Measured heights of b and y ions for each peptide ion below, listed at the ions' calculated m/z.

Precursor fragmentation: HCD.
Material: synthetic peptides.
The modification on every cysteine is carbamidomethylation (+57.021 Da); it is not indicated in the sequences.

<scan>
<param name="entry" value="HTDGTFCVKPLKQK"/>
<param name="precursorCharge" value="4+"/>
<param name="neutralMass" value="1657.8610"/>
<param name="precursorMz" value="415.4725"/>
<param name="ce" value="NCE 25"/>
<mz>147.113 239.114 256.609 275.171 280.860 307.205 330.143 334.204 354.141 371.253 383.227 403.266 411.162 416.909 420.787 500.802 504.926 512.210 516.350 574.336 613.403 624.860 653.371 659.278 741.498 840.567 918.377</mz>
<rel_int>829 688 111 528 52 353 57 1029 493 491 1677 429 2059 124 1433 9999 214 3796 142 4370 3012 182 233 662 749 245 106</rel_int>
<ion>"y1" "b2" "b5^2" "y2" "y7^3" "y5^2" "b6^2" "y8^3" "b3" "y6^2" "y9^3" "y3" "b4" "y10^3" "y7^2" "y8^2" "b13^3" "b5" "y4" "y9^2" "y5" "y10^2" "y11^2" "b6" "y6" "y7" "b8"</ion>
</scan>

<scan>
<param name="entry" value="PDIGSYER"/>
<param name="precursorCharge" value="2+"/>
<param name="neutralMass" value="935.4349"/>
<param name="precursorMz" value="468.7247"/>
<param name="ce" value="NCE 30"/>
<mz>175.119 213.087 304.162 326.171 383.193 467.225 554.257 611.278 724.362 839.389</mz>
<rel_int>1759 9853 272 1302 277 644 1889 9999 8442 9296</rel_int>
<ion>"y1" "b2" "y2" "b3" "b4" "y3" "y4" "y5" "y6" "y7"</ion>
</scan>

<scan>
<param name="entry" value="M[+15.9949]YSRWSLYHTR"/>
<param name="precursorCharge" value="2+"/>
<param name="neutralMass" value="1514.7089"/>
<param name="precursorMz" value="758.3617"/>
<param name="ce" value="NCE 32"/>
<mz>175.119 276.167 311.106 413.226 559.796 576.289 603.312 684.844 776.405 962.484 1103.498</mz>
<rel_int>9999 1994 1345 2442 1150 1815 1048 2242 4028 4357 1726</rel_int>
<ion>"y1" "y2" "b2" "y3" "y8^2" "y4" "y9^2" "y10^2" "y6" "y7" "b8"</ion>
</scan>

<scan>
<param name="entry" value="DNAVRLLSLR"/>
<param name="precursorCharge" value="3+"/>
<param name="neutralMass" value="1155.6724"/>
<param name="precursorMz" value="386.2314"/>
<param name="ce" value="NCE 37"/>
<mz>175.119 188.121 230.077 278.646 288.203 301.114 375.235 379.256 428.790 464.309 488.319 521.330 556.284 601.403 669.368</mz>
<rel_int>9106 122 2646 131 1725 362 9999 4099 3733 5771 4533 685 469 4189 174</rel_int>
<ion>"y1" "y3^2" "b2" "b5^2" "y2" "b3" "y3" "y6^2" "y7^2" "y8^2" "y4" "y9^2" "b5" "y5" "b6"</ion>
</scan>

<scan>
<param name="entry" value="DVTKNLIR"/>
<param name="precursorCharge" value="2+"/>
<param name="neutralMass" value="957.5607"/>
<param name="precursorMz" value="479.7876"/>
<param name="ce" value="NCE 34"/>
<mz>175.119 215.103 288.203 316.150 372.740 392.732 422.274 515.330 558.288 643.425 671.372 744.473 784.456</mz>
<rel_int>9149 3745 1532 1204 6562 144 3200 9999 216 5151 391 6806 133</rel_int>
<ion>"y1" "b2" "y2" "b3" "y6^2" "b7^2" "y7^2" "y4" "b5" "y5" "b6" "y6" "b7"</ion>
</scan>

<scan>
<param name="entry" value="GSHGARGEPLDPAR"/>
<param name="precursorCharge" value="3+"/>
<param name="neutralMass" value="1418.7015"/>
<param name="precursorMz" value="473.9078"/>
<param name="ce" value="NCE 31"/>
<mz>145.061 172.108 175.119 229.622 246.156 282.120 283.643 312.154 334.690 339.141 343.209 376.675 425.202 458.236 481.744 505.773 539.257 541.291 566.279 569.802 571.320 587.784 623.301 623.302 638.331 668.373 681.847 752.343 854.437 962.480 1077.507</mz>
<rel_int>167 123 1459 33 91 589 107 94 701 152 9999 1125 835 1114 248 28 1794 359 36 5532 497 42 79 79 1036 1488 35 964 151 28 155</rel_int>
<ion>"b2" "y3^2" "y1" "y4^2" "y2" "b3" "b6^2" "b7^2" "y6^2" "b4" "y3" "b8^2" "b9^2" "y4" "b10^2" "y9^2" "b11^2" "y10^2" "b6" "y11^2" "y5" "b12^2" "b7" "b13^2" "y12^2" "y6" "y13^2" "b8" "y8" "b10" "b11"</ion>
</scan>